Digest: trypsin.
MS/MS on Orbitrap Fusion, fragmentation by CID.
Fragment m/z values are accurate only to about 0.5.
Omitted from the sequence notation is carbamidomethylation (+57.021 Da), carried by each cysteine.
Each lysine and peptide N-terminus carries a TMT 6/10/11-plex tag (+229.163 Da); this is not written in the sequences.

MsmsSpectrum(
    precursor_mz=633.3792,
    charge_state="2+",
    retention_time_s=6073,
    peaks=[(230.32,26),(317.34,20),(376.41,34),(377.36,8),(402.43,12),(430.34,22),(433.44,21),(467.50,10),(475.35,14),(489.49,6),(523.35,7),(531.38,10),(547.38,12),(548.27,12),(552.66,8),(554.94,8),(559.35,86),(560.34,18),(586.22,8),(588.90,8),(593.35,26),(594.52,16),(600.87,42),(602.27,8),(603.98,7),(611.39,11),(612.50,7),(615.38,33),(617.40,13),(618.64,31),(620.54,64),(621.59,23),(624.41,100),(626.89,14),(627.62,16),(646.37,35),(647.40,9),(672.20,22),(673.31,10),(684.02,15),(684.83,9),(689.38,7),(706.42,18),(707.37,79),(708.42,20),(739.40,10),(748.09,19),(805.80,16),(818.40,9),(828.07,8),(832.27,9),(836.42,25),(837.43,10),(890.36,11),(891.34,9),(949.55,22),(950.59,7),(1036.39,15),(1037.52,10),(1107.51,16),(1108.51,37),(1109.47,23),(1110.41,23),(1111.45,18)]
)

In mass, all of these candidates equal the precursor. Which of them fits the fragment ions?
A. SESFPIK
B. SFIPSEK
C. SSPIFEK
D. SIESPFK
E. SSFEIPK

It is D, SIESPFK.

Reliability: 98%
Annotation:
  317.34 b1
  376.41 y1
  377.36 y1 iso1
  402.43 a2
  430.34 b2
  475.35 y6^2+
  523.35 y2
  531.38 a3
  559.35 b3
  560.34 b3 iso1
  620.54 y3
  621.59 y3 iso1
  624.41 prec-H2O^2+
  646.37 b4
  647.40 b4 iso1
  689.38 y4-H2O
  707.37 y4
  708.42 y4 iso1
  836.42 y5
  837.43 y5 iso1
  890.36 b6
  949.55 y6
  950.59 y6 iso1